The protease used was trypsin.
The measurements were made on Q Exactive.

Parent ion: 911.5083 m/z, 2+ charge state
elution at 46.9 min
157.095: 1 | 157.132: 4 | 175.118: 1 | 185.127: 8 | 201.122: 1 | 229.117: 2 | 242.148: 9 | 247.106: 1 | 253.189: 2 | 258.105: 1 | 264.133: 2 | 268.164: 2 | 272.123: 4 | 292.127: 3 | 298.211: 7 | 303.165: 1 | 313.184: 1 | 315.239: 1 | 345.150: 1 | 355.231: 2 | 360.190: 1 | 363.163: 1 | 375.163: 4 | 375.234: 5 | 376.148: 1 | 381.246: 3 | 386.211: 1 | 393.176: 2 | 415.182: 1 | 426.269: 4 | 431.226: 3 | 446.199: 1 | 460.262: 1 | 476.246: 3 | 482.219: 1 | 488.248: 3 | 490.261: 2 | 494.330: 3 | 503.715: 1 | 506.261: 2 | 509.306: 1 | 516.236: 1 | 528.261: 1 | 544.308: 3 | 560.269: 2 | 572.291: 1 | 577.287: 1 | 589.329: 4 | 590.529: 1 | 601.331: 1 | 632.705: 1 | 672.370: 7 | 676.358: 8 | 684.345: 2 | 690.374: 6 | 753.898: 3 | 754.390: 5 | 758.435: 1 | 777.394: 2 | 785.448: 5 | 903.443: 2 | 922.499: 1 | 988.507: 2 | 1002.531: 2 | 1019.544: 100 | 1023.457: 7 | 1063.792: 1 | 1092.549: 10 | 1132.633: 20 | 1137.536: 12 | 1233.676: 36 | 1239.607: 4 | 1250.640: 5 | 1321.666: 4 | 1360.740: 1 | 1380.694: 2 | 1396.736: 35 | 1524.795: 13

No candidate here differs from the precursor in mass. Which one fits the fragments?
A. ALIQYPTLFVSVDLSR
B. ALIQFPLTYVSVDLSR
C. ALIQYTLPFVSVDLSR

C, that is, ALIQYTLPFVSVDLSR. Tally of matched b and y ions: 12 for A, 11 for B and 15 for C.

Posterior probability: 99%
What each peak is:
y9 1019.54
b11 1233.68
y12 1396.74
y10 1132.63
y13 1524.80
internal IQ 242.15
y6 676.36
b2 185.13
b3 298.21
b6-H2O 672.37
b6 690.37
y3 375.23
y13-NH3(2+) 754.39
b7-H2O 785.45
a2 157.13
b5 589.33
internal QYT-H2O 375.16
b4 426.27
y13-H2O(2+) 753.90
internal QY 292.13
internal PFVS 431.23
internal QY-CO 264.13
y4 490.26
internal LIQ 355.23
internal IQYT 506.26
internal DL 229.12
internal QYT 393.18
y8 922.50
y1 175.12
internal LS 201.12